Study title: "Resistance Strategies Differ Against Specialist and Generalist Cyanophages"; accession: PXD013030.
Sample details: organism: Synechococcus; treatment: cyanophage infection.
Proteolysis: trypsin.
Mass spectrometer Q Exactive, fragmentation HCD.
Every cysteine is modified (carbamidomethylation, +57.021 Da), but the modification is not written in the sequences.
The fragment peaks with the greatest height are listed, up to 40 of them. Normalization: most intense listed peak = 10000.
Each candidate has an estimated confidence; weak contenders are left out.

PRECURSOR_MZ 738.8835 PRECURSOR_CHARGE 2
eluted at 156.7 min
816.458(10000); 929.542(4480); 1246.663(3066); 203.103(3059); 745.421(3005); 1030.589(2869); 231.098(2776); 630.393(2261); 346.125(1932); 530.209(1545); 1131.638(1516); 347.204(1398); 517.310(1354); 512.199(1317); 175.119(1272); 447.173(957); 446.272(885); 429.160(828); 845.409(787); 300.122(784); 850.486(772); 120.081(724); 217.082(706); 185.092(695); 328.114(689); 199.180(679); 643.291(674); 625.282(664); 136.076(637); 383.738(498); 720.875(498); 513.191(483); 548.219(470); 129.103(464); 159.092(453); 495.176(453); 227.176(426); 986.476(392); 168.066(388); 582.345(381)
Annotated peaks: 175.119: y1 +R | 347.204: y3 +AT | 446.272: y4 +V | 517.310: y5 +A | 630.393: y6 +L | 745.421: y7 +D | 816.458: y8 +A | 929.542: y9 +I | 1030.589: y10 +T | 1131.638: y11 +T | 1246.663: y12 +D | 231.098: b2 +TE | 346.125: b3 +D | 447.173: b4 +T | 548.219: b5 +T | 328.114: b3-H2O | 429.160: b4-H2O | 530.209: b5-H2O | 643.291: b6-H2O | 203.103: a2 | 217.082: internal-DT
Proposed peptides:
- TEDTTIADLAVATR (confidence 0.99)
Modified residues: none | Backbone bonds with an ion: 11 of 13 | Precursor neutral mass: 1475.752 Da | Peptide ends: one end was not made by the enzyme | Stretches of unproven order: T1-E2, A12-T13